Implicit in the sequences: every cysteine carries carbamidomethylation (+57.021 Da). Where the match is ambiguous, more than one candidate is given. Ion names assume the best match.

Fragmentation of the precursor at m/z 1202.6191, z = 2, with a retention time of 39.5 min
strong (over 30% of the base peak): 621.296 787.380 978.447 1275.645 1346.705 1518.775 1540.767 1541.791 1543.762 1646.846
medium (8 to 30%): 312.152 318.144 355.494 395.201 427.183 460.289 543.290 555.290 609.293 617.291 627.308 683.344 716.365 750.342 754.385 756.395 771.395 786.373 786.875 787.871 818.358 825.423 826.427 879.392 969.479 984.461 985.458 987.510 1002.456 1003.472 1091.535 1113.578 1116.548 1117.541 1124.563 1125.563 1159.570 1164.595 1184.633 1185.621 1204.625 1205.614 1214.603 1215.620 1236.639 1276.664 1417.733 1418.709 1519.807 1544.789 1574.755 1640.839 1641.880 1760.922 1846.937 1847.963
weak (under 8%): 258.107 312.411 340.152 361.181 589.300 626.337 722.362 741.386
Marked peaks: y3 at 395.201 | y5 at 621.296 | y6 at 750.342 | y7 at 879.392 | y8 at 978.447 | y9 at 1091.535 | y10 at 1204.625 | y11 at 1275.645 | y12 at 1346.705 | y13 at 1417.733 | y14 at 1518.775 | y15 at 1646.846 | y17 at 1846.937 | b9 at 987.510 | b3-H2O at 340.152 | b4-H2O at 427.183 | b6-H2O at 627.308 | b9-H2O at 969.479
Leading candidate: ELDSLSIQTAAALIVEEPEYGR (confident, 99%)
Mods: none; Elemental formula: C105H170N26O38; Precursor mass error: +2.8 ppm; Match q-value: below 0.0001; Protein match: Ribonucleoside-diphosphate reductase (MXAN_5057, Q1D2B1); Residues: 53-74

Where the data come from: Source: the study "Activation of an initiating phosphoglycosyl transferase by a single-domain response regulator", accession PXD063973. The sample was sourced from Myxococcus xanthus DK 1622. The protein sample was treated with trypsin for digestion. The fragmentation method was HCD, and the measurements were made on Orbitrap Exploris 480.